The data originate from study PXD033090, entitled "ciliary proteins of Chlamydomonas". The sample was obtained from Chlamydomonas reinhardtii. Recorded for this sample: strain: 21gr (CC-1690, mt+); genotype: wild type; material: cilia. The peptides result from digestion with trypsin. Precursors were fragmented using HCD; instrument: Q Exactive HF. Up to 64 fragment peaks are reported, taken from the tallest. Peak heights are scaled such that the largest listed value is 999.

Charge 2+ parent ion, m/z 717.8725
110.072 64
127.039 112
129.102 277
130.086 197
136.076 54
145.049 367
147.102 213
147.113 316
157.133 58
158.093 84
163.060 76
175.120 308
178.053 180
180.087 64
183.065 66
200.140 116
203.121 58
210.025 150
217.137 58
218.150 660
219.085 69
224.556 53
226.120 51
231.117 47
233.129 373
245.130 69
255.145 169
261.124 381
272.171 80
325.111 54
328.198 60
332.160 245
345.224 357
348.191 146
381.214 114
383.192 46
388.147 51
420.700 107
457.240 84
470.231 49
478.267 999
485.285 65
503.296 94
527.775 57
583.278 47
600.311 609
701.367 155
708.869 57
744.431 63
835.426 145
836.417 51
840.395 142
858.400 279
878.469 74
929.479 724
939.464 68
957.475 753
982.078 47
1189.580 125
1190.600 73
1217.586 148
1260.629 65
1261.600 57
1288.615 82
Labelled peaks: 147.113 [y1] | 218.150 [y2] | 381.214 [y3] | 478.267 [y4] | 835.426 [y9] | 485.285 [b5] | 600.311 [b6] | 858.400 [b10] | 957.475 [b11] | 1217.586 [b13] | 129.102 [y1-H2O] | 130.086 [y1-NH3] | 200.140 [y2-H2O] | 1260.629 [y14-H2O] | 1261.600 [y14-NH3] | 583.278 [b6-NH3] | 840.395 [b10-H2O] | 420.700 [b10-H2O 2+] | 939.464 [b11-H2O] | 470.231 [b11-H2O 2+] | 929.479 [a11] | 708.869 [parent-H2O 2+] | 233.129 [int(PY-CO)] | 261.124 [int(PY)] | 332.160 [int(PYA)] | 136.076 [Imm-Y]
First choice: RGALSN[Deamidated]GGGSVPYAK
Probability: 0.99
Modifications: deamidation on N6
Elemental formula: C61H99N19O21
Calculated monoisotopic mass: 1433.7263 Da
Error: +2.9 ppm
Backbone bonds with an ion: 7 of 14
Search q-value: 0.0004
Protein: Flagellar associated protein (CHLRE_14g614850v5, A0A2K3CXH6)
Position in protein: 1625-1639
Organism: Chlamydomonas reinhardtii